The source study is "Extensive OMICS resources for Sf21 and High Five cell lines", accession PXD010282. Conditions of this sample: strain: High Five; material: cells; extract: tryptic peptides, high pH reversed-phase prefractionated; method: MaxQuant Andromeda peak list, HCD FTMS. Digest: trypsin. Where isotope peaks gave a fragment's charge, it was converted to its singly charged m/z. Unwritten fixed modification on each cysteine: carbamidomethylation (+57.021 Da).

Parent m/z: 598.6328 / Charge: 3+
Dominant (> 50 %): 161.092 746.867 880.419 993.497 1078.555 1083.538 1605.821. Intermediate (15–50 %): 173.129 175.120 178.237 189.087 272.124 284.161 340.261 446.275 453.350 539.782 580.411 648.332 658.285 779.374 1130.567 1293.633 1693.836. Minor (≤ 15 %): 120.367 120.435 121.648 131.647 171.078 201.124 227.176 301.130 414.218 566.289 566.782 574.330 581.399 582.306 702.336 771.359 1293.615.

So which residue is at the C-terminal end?
Arginine (R).

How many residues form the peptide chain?
Residues: 16.

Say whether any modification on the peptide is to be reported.
No.

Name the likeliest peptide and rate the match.
TSLAQYHLTMSDATVR - 99%

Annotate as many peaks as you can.
1605.82 = y14, 993.50 = y9, 880.42 = y8, 161.09 = a2, 746.87 = y13 2+, 779.37 = y7, 446.28 = y4, 1293.63 = y11, 189.09 = b2, 648.33 = y6, 284.16 = b3-H2O, 1130.57 = y10, 175.12 = y1, 173.13 = int. SL-CO, 702.34 = y12-H2O 2+, 301.13 = int. YH, 414.22 = int. YHL, 171.08 = b2-H2O, 201.12 = int. SL